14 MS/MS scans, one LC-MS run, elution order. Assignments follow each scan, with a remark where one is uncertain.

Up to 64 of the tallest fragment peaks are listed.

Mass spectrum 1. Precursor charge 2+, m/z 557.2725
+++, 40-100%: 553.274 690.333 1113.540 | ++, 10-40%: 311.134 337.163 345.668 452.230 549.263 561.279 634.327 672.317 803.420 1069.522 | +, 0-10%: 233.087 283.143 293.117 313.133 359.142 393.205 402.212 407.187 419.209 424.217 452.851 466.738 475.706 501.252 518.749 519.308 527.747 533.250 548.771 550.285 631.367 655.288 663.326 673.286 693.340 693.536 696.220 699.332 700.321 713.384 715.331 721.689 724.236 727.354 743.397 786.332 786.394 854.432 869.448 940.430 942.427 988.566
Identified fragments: none
Top hit: unassigned
Neutral mass: 1112.530 Da

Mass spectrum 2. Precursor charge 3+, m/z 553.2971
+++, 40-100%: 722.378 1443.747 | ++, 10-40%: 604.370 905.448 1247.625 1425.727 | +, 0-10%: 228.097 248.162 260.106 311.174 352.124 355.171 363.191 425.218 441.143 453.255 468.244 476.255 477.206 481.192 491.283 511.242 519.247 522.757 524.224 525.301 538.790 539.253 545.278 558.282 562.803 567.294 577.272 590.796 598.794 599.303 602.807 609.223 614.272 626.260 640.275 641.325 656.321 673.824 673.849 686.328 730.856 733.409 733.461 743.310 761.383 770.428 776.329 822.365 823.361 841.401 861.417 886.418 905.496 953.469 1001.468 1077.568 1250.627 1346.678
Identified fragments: {"248.162": "y2+", "311.174": "int PVN", "363.191": "y3+", "425.218": "int PVNGG", "453.255": "y8++", "491.283": "y4+", "525.301": "b5+", "538.790": "y10++", "558.282": "y11-H2O++", "567.294": "y11++", "604.370": "y5+", "673.849": "y13++", "722.378": "y14++", "733.409": "y6+", "905.496": "y8+", "1247.625": "y12+", "1346.678": "y13+", "1425.727": "y14-H2O+", "1443.747": "y14+"}
Top hit: TIPVNGGNATEIKDTK 99%
Modified residues: none
Formula: C70H120N20O26
Cleavages seen: 11 of 15
Protein match: Peptidase S9, prolyl oligopeptidase active site domain protein (Fjoh_0636, A5FM97)
Position in protein: 65-80
Organism: Flavobacterium johnsoniae
Neutral mass: 1656.869 Da

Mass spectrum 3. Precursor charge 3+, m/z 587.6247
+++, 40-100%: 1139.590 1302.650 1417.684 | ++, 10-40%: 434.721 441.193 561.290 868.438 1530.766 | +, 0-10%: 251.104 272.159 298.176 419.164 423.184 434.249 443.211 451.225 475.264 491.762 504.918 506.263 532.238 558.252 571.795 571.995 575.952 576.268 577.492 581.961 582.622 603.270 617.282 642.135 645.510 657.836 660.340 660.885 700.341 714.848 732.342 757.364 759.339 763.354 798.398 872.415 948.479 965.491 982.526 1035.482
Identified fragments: {"272.159": "int GTI", "434.721": "y8++", "441.193": "b4-H2O+", "475.264": "y4+", "561.290": "y11-H2O++", "660.340": "y6+", "700.341": "y13-H2O++", "757.364": "y14-NH3++", "868.438": "y8+", "1139.590": "y11+", "1302.650": "y12+", "1417.684": "y13+", "1530.766": "y14+"}
Top hit: ETIDYGTIAHNADGKR 90%
Modified residues: none
Formula: C74H117N23O27
Cleavages seen: 7 of 15
Neutral mass: 1759.852 Da

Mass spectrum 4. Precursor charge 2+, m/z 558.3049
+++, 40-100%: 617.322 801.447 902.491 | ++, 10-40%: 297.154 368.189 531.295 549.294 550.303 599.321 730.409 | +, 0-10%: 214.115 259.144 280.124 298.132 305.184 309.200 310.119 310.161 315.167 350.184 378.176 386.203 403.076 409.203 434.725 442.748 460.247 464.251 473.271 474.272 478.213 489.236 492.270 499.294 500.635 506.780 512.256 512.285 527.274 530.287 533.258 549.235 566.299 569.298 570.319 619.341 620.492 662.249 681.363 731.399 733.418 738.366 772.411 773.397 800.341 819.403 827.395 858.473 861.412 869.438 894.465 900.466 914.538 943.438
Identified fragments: {"214.115": "b2+", "297.154": "b3-H2O+", "305.184": "y3+", "315.167": "b3+", "368.189": "b4-H2O+", "386.203": "b4+", "442.748": "y10-H2O++", "473.271": "y5+", "492.270": "y11-H2O++", "499.294": "b5+", "512.285": "y6-H2O+", "530.287": "y6+", "549.294": "parent-H2O++", "569.298": "b6-NH3+", "599.321": "y7-H2O+", "617.322": "y7+", "730.409": "y8+", "801.447": "y9+", "894.465": "b10-H2O+", "902.491": "y10+"}
Top hit: NVTAISGPATGK 99%
Modified residues: none
Formula: C47H82N14O17
Cleavages seen: 7 of 11
Protein match: Hypothetical lipoprotein (Fjoh_3417, A5FEE3)
Position in protein: 41-52
Organism: Flavobacterium johnsoniae
Neutral mass: 1114.595 Da

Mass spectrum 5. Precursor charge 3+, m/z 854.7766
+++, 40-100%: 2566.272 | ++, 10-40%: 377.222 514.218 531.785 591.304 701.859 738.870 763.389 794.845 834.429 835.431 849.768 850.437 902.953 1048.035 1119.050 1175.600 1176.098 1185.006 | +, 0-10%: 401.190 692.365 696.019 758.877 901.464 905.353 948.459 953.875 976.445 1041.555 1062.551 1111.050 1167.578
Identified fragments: {"531.785": "y10++", "591.304": "y5+", "692.365": "y6+", "763.389": "y7+", "834.429": "y8+", "901.464": "y17++", "1062.551": "y10+", "1119.050": "y21++", "1175.600": "y22++", "1176.098": "y22++ isotope"}
Top hit: IVLSGQYARPTDAQIN[+0.9840]AATSQTQK 40%
Neutral mass: 2561.308 Da

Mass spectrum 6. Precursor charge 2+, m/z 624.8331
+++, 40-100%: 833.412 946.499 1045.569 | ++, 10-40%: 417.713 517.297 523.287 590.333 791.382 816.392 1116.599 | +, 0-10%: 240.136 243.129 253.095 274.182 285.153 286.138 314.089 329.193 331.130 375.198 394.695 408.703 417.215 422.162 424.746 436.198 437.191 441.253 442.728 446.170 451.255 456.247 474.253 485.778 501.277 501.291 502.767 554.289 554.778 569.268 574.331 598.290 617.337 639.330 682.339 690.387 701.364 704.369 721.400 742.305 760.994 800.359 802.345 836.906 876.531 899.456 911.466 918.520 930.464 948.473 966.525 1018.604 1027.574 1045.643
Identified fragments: {"286.138": "y3-NH3+", "408.703": "b7-NH3++", "417.215": "b7++", "456.247": "int NEIV", "523.287": "b9++", "590.333": "b5+", "704.369": "b6+", "816.392": "b7-NH3+", "833.412": "b7+", "946.499": "b8+", "1027.574": "b9-H2O+", "1045.569": "b9+", "1116.599": "b10+"}
Top hit: KFNLSNEIVAN 98%
Modified residues: none
Formula: C55H89N15O18
Cleavages seen: 6 of 10
Neutral mass: 1247.652 Da

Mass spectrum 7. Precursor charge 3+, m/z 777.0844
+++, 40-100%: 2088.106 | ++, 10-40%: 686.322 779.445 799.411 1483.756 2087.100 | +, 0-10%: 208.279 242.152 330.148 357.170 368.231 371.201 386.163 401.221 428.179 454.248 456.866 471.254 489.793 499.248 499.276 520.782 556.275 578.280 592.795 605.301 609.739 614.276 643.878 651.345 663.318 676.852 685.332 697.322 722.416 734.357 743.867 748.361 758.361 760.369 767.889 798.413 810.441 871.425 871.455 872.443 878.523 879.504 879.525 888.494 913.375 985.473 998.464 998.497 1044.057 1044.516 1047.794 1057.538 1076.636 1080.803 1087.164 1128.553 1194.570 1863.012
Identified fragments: {"242.152": "b2+", "643.878": "y12-H2O++", "722.416": "y6+", "779.445": "y7+", "878.523": "y8+", "879.525": "y8+ isotope", "1076.636": "y10+", "2088.106": "y19+"}
Top hit: LQPESQN[+0.9840]LNEVVVVGYGVQKK 20% / LQPESQNLN[+0.9840]EVVVVGYGVQKK 15% / LQPESQ[+0.9840]NLNEVVVVGYGVQKK 10% / LQ[+0.9840]PESQNLNEVVVVGYGVQKK 5%
These differ only in where the modification sits.
Neutral mass: 2328.231 Da

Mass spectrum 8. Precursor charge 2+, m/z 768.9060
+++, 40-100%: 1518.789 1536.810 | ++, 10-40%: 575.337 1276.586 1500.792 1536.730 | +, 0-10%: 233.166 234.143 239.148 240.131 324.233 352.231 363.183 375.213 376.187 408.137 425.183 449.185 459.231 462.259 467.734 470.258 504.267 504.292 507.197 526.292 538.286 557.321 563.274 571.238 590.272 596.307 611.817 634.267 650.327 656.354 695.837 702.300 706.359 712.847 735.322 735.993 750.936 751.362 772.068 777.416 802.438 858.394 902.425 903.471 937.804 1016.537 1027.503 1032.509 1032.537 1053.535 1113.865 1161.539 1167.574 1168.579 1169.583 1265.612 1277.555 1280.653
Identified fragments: {"234.143": "y2+", "239.148": "b2-H2O+", "240.131": "b2-NH3+", "352.231": "b3-H2O+", "363.183": "y3+", "462.259": "y4+", "538.286": "b9++", "557.321": "y5-H2O+", "575.337": "y5+", "596.307": "b5-NH3+", "777.416": "y7+", "1053.535": "y9+", "1167.574": "y10+", "1168.579": "y10+ isotope", "1169.583": "y10+ 2nd isotope", "1280.653": "y11+", "1536.810": "parent+"}
Top hit: QKINEFMALVESK 90%
Modified residues: none
Formula: C68H113N17O21S
Cleavages seen: 8 of 12
Neutral mass: 1535.797 Da

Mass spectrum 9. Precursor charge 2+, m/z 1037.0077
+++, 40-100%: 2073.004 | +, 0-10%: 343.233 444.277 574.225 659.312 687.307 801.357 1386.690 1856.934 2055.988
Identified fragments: {"343.233": "y3+", "444.277": "y4+", "574.225": "b5+", "659.312": "a6+", "687.307": "b6+", "801.357": "b7+", "1386.690": "y12+", "1856.934": "y16+", "2073.004": "parent+"}
Top hit: TDNWGINSHTFNIETPVK 90%
Modified residues: none
Formula: C92H137N25O30
Cleavages seen: 6 of 17
Protein match: DUF3570 domain-containing protein (SAMN05444388_12510, A0A1M5W928)
Position in protein: 280-297
Organism: Flavobacterium johnsoniae
Neutral mass: 2072.001 Da

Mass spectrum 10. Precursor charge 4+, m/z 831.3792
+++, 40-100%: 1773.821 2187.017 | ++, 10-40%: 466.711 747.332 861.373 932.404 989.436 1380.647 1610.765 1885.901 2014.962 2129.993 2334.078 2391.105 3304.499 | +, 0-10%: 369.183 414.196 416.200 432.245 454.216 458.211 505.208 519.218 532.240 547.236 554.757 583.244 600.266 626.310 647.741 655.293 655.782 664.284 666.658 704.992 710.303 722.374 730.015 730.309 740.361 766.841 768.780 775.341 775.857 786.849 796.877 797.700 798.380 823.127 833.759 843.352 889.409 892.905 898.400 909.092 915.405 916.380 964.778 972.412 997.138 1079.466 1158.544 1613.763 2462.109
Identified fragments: {"414.196": "b4+", "432.245": "y4+", "583.244": "b6-NH3+", "600.266": "b6+", "626.310": "y11++", "730.309": "b7-NH3+", "740.361": "y13++", "747.332": "b7+", "796.877": "y14-H2O++", "797.700": "y21+++", "798.380": "y7+", "843.352": "b8-H2O+", "861.373": "b8+", "932.404": "b9+", "972.412": "b10-NH3+", "989.436": "b10+", "1158.544": "y20-H2O++", "1380.647": "y12+", "1610.765": "y14+", "1773.821": "y15+", "2014.962": "y17+", "2129.993": "y18+", "2187.017": "y19+", "2334.078": "y20+", "2391.105": "y21+", "2462.109": "y22+"}
Top hit: QN[+0.9840]GLGEFNAGFGDQLYMVEERPADNHLDGK 98%
Modified residues: deamidation on N2
Formula: C143H212N40O50S
Cleavages seen: 16 of 29
Protein match: Calcineurin-like phosphoesterase (SAMN05444388_102505, A0A1M5JGP1)
Position in protein: 549-578
Organism: Flavobacterium johnsoniae
Neutral mass: 3321.488 Da

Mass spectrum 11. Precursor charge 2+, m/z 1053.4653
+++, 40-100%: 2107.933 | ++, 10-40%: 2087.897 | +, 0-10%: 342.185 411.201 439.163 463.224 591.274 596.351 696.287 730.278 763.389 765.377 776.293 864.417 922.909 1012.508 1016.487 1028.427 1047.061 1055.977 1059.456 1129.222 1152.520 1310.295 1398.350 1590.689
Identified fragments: {"342.185": "b3+", "463.224": "y5+", "591.274": "y6+", "864.417": "y9+"}
Top hit: MPINNGNNTNDGTTAQSSGGR 60%
Neutral mass: 2104.916 Da

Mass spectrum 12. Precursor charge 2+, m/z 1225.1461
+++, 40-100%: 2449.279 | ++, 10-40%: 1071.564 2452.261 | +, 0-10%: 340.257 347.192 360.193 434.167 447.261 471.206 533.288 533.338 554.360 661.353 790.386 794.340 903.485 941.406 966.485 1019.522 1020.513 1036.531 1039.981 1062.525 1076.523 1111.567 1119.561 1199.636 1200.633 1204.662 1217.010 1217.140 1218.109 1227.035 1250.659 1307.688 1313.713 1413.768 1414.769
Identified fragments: {"340.257": "int LLL", "347.192": "y3+", "533.288": "y5+", "554.360": "b5+", "661.353": "y7+", "790.386": "y8+", "903.485": "y9+", "1019.522": "b10-NH3+", "1036.531": "b10+", "1062.525": "y22++", "1071.564": "y11+", "1119.561": "b11-H2O+", "1199.636": "y13+", "1250.659": "b12+", "1307.688": "b13+", "1413.768": "y15+", "1414.769": "y15+ isotope", "2449.279": "parent+"}
Top hit: VLLLDDN[-17.0265]GNVTLGAPAIEGASVEAK 20% / VLLLDDNGN[-17.0265]VTLGAPAIEGASVEAK 20%
These differ only in where the modification sits.
Neutral mass: 2448.278 Da

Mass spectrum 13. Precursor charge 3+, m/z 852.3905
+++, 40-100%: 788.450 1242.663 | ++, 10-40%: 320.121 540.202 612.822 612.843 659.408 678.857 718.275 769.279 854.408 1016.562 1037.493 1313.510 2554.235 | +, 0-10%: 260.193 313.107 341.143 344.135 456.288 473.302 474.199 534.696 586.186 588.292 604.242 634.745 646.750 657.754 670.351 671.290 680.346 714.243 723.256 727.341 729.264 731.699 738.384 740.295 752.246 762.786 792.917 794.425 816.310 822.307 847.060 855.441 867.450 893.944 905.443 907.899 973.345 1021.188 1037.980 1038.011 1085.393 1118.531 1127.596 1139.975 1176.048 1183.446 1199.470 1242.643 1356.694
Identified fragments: {"260.193": "y2+", "320.121": "b3+", "341.143": "int NPE", "456.288": "y4-NH3+", "473.302": "y4+", "474.199": "int MDIN", "540.202": "b5+", "612.822": "y11-H2O++", "659.408": "y6+", "670.351": "y12-NH3++", "671.290": "int PEDIES", "678.857": "y12++", "752.246": "b7-NH3+", "769.279": "b7+", "788.450": "y7+", "792.917": "y14++", "822.307": "b8-H2O+", "893.944": "y16++", "1016.562": "y9+", "1118.531": "y20++", "1127.596": "y10-H2O+", "1176.048": "y21++", "1199.470": "b11+", "1242.663": "y11+", "1313.510": "b12+", "1356.694": "y12+"}
Top hit: GFDYGNN[+0.9840]AMDINPEDIESVNVLK 75% / GFDYGN[+0.9840]NAMDINPEDIESVNVLK 20%
These differ only in where the modification sits.
Protein match: SusC-like TonB-dependent receptor (Fjoh_0403, A5FMY7)
Position in protein: 207-229
Organism: Flavobacterium johnsoniae
Neutral mass: 2554.150 Da

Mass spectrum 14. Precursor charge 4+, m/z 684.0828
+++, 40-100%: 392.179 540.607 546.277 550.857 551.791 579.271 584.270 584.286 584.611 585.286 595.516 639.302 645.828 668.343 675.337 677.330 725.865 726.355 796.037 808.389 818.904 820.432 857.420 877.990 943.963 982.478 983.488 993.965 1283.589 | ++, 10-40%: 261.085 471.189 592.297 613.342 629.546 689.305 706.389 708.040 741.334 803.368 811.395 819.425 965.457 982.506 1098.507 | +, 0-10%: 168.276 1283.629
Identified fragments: {"546.277": "b13+++", "551.791": "b9++", "584.611": "b14+++", "592.297": "y5+", "689.305": "b5-H2O+", "725.865": "b12++", "818.904": "b13++", "819.425": "y7+", "965.457": "y8-NH3+", "982.478": "y8+", "1283.589": "y10+"}
Top hit: KN[+0.9840]YYHKPVASFNWDYNINETTK 55% / KNYYHKPVASFN[+0.9840]WDYNINETTK 10%
These differ only in where the modification sits.
Neutral mass: 2732.302 Da

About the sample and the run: The specimen is from Flavobacterium johnsoniae. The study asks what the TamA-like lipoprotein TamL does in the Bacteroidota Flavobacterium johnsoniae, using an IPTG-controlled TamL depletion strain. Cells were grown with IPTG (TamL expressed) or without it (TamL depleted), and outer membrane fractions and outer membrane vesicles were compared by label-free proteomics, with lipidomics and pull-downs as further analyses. Sample conditions: medium: CYE medium. enzyme=trypsin. Note that the instrument was timsTOF Pro.